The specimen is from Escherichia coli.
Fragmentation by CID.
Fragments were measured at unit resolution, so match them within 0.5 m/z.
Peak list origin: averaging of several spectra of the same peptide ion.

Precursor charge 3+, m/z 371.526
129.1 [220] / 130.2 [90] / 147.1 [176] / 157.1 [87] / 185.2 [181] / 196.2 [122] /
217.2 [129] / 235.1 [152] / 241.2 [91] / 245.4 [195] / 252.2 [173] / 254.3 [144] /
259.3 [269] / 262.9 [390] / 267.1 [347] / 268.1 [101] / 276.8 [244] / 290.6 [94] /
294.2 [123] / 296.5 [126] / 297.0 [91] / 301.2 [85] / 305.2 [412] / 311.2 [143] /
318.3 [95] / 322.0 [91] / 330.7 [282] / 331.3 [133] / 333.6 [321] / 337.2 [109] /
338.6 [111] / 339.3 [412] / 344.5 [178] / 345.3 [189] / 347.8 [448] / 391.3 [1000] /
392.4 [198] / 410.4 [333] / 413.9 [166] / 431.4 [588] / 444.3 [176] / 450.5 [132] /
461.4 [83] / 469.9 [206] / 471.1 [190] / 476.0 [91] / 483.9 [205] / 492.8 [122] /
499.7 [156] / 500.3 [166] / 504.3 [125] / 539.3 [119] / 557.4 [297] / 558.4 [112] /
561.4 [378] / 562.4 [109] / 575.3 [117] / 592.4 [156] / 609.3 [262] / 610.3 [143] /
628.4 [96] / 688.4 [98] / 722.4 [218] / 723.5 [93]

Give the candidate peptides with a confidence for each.
NHYHGLPFK
Probability: 99%
Other candidates: none

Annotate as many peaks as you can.
y3 391.3
y7++ 431.4
b5++ 305.2
y5 561.4
b7++ 410.4
y8+++ 333.6
b5 609.3
b4++ 276.8
b6 722.4
b8++ 483.9
y3 13C 392.4
y1 147.1
b2 252.2
y4 504.3
y2 294.2
y5 13C 562.4
b6 13C 723.5